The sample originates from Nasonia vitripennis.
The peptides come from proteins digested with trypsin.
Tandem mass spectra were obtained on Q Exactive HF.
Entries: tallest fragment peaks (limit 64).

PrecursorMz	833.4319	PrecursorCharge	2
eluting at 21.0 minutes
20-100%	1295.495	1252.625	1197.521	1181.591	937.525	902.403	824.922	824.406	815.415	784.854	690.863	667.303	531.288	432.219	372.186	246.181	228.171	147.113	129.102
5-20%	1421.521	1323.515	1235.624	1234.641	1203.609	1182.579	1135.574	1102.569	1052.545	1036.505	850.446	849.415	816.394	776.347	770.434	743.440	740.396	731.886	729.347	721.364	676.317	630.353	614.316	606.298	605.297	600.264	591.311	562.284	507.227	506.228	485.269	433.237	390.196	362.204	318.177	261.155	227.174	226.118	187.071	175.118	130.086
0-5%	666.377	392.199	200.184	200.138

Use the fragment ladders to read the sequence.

With a charge of 2+, the precursor at m/z 833.4319 amounts to 1664.849 Da as a neutral molecule.

Take water plus a proton (19.018) as the start and read the y series from the C-terminus:
y1 147.113: +128.095 = K
y2 261.155: +114.042 = N
y3 318.177: +57.022 = G
y4 432.219: +114.042 = N
y5 531.288: +99.069 = V
y6 630.353: +99.065 = V
y7 743.440: +113.087 = L/I
y9 937.525: +194.085 = a gap that fits G + H (order open)
y10 1052.545: +115.020 = D
y11 1181.591: +129.046 = E
y12 1252.625: +71.034 = A
Delta (MH+ - last y): 413.23 = an unread stretch

b-ion series, N-terminus onward, starting at 1.007 (a proton):
b ion 187.071: +186.064 = a gap that fits W, or A + D, or E + G (order open)
b ion 485.269: +298.198 = an unread stretch
b ion 614.316: +129.047 = E
b ion 729.347: +115.031 = D
b ion 1036.505: +307.158 = an unread stretch
b ion 1135.574: +99.069 = V
b ion 1234.641: +99.067 = V

From b 187.071, y 1252.625 and the neutral mass: 227.17 = a gap that fits K + V (order open)

Putting the steps together: <gap 186.064><gap 227.17>AED<gap 194.085>LVVNGNK. This is not a full sequence. Each L may be isoleucine.

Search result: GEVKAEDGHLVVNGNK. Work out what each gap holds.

186.064 Da is GE, whose residues add up to 186.064.
227.17 Da is VK, whose residues add up to 227.163.
194.085 Da is GH, whose residues add up to 194.080.
The peptide's calculated mass is 1664.848 Da.

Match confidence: 99%
What each peak is: 129.10 (y1-H2O), 130.09 (y1-NH3), 147.11 (y1), 187.07 (b2), 261.16 (y2), 318.18 (y3), 432.22 (y4), 485.27 (b5), 531.29 (y5), 614.32 (b6), 630.35 (y6), 690.86 (y13++), 729.35 (b7), 731.89 (y14-NH3++), 740.40 (y14++), 743.44 (y7), 824.92 (precursor-NH3++), 937.53 (y9), 1036.51 (b10), 1052.55 (y10), 1135.57 (b11), 1181.59 (y11), 1234.64 (b12), 1252.63 (y12)